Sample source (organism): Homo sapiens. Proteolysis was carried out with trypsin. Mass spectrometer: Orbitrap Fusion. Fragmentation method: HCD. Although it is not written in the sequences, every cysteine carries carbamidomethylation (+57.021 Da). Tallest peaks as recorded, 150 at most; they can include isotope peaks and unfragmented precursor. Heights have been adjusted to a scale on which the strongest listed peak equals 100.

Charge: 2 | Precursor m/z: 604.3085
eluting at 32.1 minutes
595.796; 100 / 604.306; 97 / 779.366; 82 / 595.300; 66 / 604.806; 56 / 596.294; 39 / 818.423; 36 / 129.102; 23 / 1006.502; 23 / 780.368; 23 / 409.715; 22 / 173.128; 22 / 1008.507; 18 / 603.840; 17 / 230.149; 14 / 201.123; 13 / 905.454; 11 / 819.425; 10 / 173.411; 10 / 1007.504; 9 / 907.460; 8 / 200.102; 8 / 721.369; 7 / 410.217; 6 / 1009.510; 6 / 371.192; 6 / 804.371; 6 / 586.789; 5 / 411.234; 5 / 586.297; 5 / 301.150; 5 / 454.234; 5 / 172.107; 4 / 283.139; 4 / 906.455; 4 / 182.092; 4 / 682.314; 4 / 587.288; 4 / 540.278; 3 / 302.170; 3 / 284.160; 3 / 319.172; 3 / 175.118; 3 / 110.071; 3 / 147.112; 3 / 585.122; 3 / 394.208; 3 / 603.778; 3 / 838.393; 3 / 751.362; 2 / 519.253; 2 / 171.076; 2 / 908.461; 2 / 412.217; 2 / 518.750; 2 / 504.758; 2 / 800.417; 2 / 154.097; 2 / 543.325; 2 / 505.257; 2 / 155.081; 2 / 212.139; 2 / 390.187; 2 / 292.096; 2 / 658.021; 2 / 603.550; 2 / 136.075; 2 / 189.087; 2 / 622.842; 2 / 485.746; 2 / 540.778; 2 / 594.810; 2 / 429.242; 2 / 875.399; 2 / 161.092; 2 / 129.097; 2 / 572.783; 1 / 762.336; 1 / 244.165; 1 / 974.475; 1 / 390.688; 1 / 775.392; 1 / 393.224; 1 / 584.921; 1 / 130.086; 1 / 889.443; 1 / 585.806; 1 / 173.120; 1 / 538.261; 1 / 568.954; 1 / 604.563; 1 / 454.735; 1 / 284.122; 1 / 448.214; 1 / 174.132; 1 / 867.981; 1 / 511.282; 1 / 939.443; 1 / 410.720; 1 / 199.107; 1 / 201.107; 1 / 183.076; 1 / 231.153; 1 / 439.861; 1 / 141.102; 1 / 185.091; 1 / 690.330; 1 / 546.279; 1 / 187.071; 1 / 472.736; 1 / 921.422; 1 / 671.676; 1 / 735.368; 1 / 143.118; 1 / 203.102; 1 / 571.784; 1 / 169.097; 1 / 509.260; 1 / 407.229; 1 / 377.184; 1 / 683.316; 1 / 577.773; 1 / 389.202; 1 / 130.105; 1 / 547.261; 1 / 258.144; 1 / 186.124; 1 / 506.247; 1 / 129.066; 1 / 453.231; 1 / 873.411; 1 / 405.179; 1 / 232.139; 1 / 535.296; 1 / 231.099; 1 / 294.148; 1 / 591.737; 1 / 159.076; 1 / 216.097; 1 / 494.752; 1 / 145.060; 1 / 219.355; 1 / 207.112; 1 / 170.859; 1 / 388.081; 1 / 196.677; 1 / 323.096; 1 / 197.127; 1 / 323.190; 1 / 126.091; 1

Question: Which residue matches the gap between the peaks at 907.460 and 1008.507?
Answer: The step is 101.047; threonine (T) has residue mass 101.048 and matches it.

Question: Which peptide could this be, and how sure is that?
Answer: QATKPSFESGR, 0.99

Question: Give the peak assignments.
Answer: 175.118 y1, 232.139 y2, 319.172 y3, 448.214 y4, 682.314 y6, 779.366 y7, 390.187 y7++, 907.460 y8, 454.234 y8++, 1008.507 y9, 504.758 y9++, 540.278 y10++, 200.102 b2, 301.150 b3, 429.242 b4, 889.443 b8, 762.336 y7-NH3, 182.092 b2-H2O, 183.076 b2-NH3, 283.139 b3-H2O, 284.122 b3-NH3, 411.234 b4-H2O, 412.217 b4-NH3, 172.107 a2, 595.300 precursor-H2O++, 595.796 precursor-NH3++, 604.306 precursor++, 145.060 internal SG, 185.091 internal PS, 212.139 internal TK-H2O, 230.149 internal TK, 201.107 b2 iso1, 231.153 internal TK iso1, 390.688 y7++ iso1, 454.735 y8++ iso1, 505.257 y9++ iso1, 540.778 y10++ iso1, 596.294 precursor-NH3++ iso1, 604.806 precursor++ iso1, 683.316 y6 iso1, 780.368 y7 iso1, 908.461 y8 iso1, 1009.510 y9 iso1

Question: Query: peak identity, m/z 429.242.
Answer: That's b4 at m/z 429.242, in other words the first 4 residues (QATK), charge 1+.

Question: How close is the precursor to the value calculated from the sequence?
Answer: Taking 604.3069 as the calculated m/z, the error equals +2.6 ppm.